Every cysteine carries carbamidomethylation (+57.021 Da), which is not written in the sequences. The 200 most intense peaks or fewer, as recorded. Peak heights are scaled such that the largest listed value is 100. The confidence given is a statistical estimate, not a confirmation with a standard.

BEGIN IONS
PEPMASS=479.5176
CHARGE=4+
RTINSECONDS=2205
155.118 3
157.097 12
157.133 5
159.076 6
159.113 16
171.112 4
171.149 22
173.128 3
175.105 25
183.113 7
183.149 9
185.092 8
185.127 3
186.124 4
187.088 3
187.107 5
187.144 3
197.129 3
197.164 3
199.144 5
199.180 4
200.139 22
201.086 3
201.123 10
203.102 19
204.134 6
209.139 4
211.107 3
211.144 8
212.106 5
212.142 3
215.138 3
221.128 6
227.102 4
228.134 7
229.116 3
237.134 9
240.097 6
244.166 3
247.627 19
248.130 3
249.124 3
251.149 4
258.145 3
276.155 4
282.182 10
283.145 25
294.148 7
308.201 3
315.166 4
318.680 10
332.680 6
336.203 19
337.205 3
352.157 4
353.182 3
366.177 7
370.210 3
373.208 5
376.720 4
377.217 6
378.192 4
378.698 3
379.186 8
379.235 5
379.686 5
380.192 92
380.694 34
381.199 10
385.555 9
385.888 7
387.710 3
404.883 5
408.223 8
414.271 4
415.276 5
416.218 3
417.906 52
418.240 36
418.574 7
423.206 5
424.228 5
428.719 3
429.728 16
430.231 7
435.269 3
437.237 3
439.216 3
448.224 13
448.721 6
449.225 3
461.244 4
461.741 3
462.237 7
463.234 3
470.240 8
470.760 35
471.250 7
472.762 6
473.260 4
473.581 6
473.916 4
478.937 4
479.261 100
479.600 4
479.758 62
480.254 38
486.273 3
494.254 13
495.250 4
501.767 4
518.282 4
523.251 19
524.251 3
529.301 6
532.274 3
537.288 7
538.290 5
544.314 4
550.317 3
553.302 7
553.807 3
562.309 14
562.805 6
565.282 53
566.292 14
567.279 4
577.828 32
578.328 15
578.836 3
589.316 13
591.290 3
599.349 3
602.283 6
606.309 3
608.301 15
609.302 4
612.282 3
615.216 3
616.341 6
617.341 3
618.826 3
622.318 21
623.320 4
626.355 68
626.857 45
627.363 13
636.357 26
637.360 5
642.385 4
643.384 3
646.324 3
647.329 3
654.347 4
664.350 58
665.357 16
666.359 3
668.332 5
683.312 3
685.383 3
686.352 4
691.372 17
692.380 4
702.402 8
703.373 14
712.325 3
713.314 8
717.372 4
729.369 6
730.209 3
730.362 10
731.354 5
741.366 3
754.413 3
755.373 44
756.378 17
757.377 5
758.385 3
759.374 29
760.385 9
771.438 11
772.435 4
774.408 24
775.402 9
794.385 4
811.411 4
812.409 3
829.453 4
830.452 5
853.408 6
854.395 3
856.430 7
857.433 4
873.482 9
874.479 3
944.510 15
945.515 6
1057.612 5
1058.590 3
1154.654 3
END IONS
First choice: RHEAAVPPLAVASSRPEK, probability 0.99
Elemental formula: C83H139N27O25; Theoretical neutral mass: 1914.0435 Da; Error: -1.2 ppm; Intensity explained: 36%; Cleavages seen: 13 of 17; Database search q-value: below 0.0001; Order not shown by the fragments: R1-E3, S14-R15, E17-K18
Labelled peaks:
  276.155 y2
  373.208 y3
  187.107 y3 2+
  616.341 y5
  703.373 y6
  774.408 y7
  387.710 y7 2+
  873.482 y8
  437.237 y8 2+
  944.510 y9
  472.762 y9 2+
  1154.654 y11
  577.828 y11 2+
  385.555 y11 3+
  626.355 y12 2+
  417.906 y12 3+
  423.206 b3
  212.106 b3 2+
  247.627 b4 2+
  565.282 b5
  283.145 b5 2+
  664.350 b6
  332.680 b6 2+
  429.728 b8 2+
  486.273 b9 2+
  258.145 y2-H2O
  686.352 y6-NH3
  702.402 y14-H2O 2+
  203.102 b3-H2O 2+
  647.329 b6-NH3
  537.288 a5
  636.357 a6
  282.182 int. PLA
  379.235 int. PPLA
  248.130 b4 2+ 13C
  385.888 y11 3+ 13C
  418.240 y12 3+ 13C
  418.574 y12 3+ 13C2
  430.231 b8 2+ 13C
  473.260 y9 2+ 13C
  538.290 a5 13C
  578.328 y11 2+ 13C
  617.341 y5 13C
  626.857 y12 2+ 13C
  627.363 y12 2+ 13C2
  637.360 a6 13C
  665.357 b6 13C
  666.359 b6 13C2
  874.479 y8 13C
  945.515 y9 13C

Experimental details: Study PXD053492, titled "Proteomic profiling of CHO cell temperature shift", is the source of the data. Derived from Cricetulus griseus. The sample: strain: CHO-K1 (monoclonal antibody producing); material: cells; medium: SFM-II; treatment: 37 °C (no shift). Protein cleavage by trypsin. Spectra from Orbitrap Eclipse, fragmentation method HCD.